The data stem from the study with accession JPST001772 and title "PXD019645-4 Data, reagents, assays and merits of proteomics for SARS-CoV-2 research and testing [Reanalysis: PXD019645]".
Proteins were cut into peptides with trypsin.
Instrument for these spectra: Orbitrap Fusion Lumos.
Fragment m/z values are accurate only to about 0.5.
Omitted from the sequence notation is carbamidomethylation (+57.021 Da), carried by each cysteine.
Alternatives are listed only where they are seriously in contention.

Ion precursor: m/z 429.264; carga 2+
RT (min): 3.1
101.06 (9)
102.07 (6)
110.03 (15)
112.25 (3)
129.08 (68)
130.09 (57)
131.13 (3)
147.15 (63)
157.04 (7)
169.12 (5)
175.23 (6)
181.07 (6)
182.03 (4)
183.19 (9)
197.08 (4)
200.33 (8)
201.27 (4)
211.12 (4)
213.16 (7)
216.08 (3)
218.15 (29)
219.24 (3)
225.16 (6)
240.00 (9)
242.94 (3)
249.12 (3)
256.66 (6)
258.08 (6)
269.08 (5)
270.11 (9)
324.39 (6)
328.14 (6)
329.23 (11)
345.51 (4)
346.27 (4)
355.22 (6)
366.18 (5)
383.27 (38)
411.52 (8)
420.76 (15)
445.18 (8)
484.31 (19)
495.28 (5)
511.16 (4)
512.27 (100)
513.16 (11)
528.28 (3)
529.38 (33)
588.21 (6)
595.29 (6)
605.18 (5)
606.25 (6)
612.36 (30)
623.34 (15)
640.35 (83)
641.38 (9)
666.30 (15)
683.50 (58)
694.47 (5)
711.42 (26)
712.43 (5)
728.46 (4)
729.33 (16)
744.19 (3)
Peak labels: y1 +K = 147.15, y2 +A = 218.15, y3 +Q = 346.27, b2 +RL = 270.11, b3 +I = 383.27, b4 +E = 512.27, b5 +Q = 640.35, b6 +A = 711.42, y3-H2O = 328.14, y3-NH3 = 329.23, b3-NH3 = 366.18, b4-NH3 = 495.28, b5-NH3 = 623.34, b6-NH3 = 694.47, a1 = 129.08, a3 = 355.22, a4 = 484.31, b4 iso1 = 513.16, b5 iso1 = 641.38, b6 iso1 = 712.43
Ranking:
1) RLIEQAK	50%
2) RLLEQAK	50%
Leucine and isoleucine cannot be told apart here.